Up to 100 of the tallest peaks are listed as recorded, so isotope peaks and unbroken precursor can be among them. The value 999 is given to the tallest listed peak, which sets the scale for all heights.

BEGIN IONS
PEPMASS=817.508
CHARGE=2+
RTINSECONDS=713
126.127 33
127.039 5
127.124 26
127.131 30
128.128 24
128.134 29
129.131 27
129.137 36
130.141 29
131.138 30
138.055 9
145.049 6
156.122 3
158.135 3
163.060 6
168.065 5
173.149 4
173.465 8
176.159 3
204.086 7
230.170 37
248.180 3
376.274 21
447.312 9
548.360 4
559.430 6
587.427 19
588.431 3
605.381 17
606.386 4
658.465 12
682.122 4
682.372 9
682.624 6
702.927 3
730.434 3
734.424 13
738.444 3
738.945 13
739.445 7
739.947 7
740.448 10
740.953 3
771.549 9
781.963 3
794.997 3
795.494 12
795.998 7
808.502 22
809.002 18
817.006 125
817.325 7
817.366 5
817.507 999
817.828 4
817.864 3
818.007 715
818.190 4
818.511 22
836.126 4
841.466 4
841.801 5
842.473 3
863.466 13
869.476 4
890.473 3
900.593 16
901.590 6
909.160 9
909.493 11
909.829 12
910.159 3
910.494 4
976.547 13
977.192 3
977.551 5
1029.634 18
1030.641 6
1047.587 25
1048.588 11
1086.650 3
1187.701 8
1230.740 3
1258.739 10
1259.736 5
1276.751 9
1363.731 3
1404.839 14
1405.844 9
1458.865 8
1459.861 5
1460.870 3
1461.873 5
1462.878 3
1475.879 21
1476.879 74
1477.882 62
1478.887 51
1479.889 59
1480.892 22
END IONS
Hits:
  [TMT6plex]-K[TMT6plex]ALEEGTAK[TMT6plex] (prob. 99%)
Modifications: a TMT 6/10/11-plex tag on the N-terminus, a TMT 6/10/11-plex tag on K1 and a TMT 6/10/11-plex tag on K9; Formula: C64[13C]12H131N14[15N]3O21; Monoisotopic mass: 1633.0019 Da; Bonds covered: 8 of 8; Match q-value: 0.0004; Protein: Saccharopine dehydrogenase [NAD(+), L-lysine-forming] (CTHT_0060440, G0SF14); Location: 179-187; Order taken from the database: none
Annotation:
reporter ion: 126.127
reporter ion: 127.124
reporter ion: 127.131
reporter ion: 128.128
reporter ion: 128.134
reporter ion: 129.131
reporter ion: 129.137
reporter ion: 130.141
reporter ion: 131.138
whole tag: 230.170
y1: 376.274
y2: 447.312
y3: 548.360
a1: 559.430
b1: 587.427
b1 iso1: 588.431
y4: 605.381
y4 iso1: 606.386
b2: 658.465
y5: 734.424
b3: 771.549
p-H2O++: 808.502
p-H2O++ iso1: 809.002
p++: 817.507
p++ iso1: 818.007
p++ iso2: 818.511
y6: 863.466
b4: 900.593
b4 iso1: 901.590
y7: 976.547
y7 iso1: 977.551
b5: 1029.634
b5 iso1: 1030.641
y8: 1047.587
y8 iso1: 1048.588
b6: 1086.650
b7: 1187.701
a8: 1230.740
b8: 1258.739
b8 iso1: 1259.736

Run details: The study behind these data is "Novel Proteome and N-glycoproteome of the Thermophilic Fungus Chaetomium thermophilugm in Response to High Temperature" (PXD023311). The sample was taken from Thermochaetoides thermophila. Recorded for this sample: strain: CGMCC 3.17990; material: mycelium; medium: CCM medium; time: 3 days growth; temperature: 30, 50 and 55 °C mixed in one TMT set; fraction: 2. Digestion enzyme: trypsin. Fragmentation by HCD; spectra measured on Q Exactive Plus.